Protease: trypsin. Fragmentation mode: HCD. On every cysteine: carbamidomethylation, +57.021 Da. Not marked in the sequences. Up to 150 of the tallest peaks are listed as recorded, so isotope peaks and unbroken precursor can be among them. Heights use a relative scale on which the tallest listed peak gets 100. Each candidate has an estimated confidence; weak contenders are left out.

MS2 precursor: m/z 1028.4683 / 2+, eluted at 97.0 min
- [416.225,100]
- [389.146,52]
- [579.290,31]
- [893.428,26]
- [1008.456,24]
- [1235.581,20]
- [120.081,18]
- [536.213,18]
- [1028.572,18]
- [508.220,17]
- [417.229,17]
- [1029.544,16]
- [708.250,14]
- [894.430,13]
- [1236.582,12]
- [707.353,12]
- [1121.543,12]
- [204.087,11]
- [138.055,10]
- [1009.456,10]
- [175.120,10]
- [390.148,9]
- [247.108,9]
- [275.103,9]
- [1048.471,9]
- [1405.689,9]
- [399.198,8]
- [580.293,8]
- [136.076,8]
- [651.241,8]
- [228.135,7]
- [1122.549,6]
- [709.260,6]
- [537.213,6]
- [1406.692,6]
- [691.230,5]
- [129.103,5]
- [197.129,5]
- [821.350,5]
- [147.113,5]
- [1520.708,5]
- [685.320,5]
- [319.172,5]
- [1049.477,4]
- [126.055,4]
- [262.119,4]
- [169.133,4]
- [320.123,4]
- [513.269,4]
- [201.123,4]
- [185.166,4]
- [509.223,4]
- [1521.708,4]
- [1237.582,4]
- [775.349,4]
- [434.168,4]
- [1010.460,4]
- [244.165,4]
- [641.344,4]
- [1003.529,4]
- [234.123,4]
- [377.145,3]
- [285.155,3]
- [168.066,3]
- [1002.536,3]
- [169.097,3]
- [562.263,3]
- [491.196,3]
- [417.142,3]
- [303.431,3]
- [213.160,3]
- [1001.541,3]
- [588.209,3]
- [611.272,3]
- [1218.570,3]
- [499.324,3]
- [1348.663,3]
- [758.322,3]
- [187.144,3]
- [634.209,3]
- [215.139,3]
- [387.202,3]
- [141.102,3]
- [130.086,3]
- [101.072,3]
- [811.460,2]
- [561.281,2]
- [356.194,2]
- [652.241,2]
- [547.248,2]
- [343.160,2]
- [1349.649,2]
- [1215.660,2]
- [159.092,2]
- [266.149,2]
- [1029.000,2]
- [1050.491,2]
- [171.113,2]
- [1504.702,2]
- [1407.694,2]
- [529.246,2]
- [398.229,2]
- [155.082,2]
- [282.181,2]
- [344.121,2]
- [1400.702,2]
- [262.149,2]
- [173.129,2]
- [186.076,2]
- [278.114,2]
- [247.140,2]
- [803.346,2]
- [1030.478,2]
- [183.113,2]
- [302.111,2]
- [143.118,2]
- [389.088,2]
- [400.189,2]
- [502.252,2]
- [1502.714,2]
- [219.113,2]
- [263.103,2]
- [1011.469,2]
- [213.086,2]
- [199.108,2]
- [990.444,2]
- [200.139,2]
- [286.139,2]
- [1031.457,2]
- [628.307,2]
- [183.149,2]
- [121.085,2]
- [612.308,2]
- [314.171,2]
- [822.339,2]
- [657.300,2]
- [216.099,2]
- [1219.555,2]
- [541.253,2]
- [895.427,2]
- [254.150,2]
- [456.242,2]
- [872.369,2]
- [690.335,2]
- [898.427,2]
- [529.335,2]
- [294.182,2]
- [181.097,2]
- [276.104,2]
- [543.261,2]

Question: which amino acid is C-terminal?
R = arginine.

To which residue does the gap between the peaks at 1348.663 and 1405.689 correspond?
A residue mass of 57.021, that of glycine (G), matches the observed gap of 57.026.

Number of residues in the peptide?
Residues: 17.

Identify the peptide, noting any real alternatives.
(-17.03)-QYNFDGLNLDWQYPGSR, probability 0.99

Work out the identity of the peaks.
y1 = 175.120, y2 = 262.149, y3 = 319.172, y4 = 416.225, y5 = 579.290, y6 = 707.353, y7 = 893.428, y8 = 1008.456, y9 = 1121.543, y9++ = 561.281, y10 = 1235.581, y11 = 1348.663, y12 = 1405.689, y13 = 1520.708, b2 = 275.103, b3 = 389.146, b4 = 536.213, b5 = 651.241, b7 = 821.350, b9 = 1048.471, y4-NH3 = 399.198, y5-NH3 = 562.263, y8-H2O = 990.444, y10-NH3 = 1218.570, y13-H2O = 1502.714, b5-NH3 = 634.209, b6-NH3 = 691.230, b7-H2O = 803.346, b9-H2O = 1030.478, b9-NH3 = 1031.457, a2 = 247.108, a4 = 508.220, int. GL-CO = 143.118, int. PG = 155.082, int. GL = 171.113, int. LN-CO = 200.139, int. LN = 228.135, int. NF-CO = 234.123, int. NF = 262.119, int. FD = 263.103, int. YN = 278.114, int. GLN = 285.155, int. DGL = 286.139, int. FDG = 320.123, int. NLD = 343.160, int. NFD = 377.145, int. NFDG = 434.168, int. LNLD = 456.242, int. LDWQ = 543.261, Imm-Q = 101.072, Imm-F = 120.081, Imm-Y = 136.076, Imm-W = 159.092, Imm-F iso1 = 121.085, b2 iso1 = 276.104, b3 iso1 = 390.148, y4 iso1 = 417.229, a4 iso1 = 509.223, b4 iso1 = 537.213, y5 iso1 = 580.293, b5 iso1 = 652.241, y7 iso1 = 894.430, y7 iso2 = 895.427, y8 iso1 = 1009.456, y8 iso2 = 1010.460, y8 iso3 = 1011.469, b9 iso1 = 1049.477, y9 iso1 = 1122.549, y10 iso1 = 1236.582, y10 iso2 = 1237.582, y12 iso1 = 1406.692, y12 iso2 = 1407.694, y13 iso1 = 1521.708

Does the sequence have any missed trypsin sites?
Count: 0.

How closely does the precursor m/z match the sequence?
Error in ppm: +4.8 (calculated m/z 1028.4634).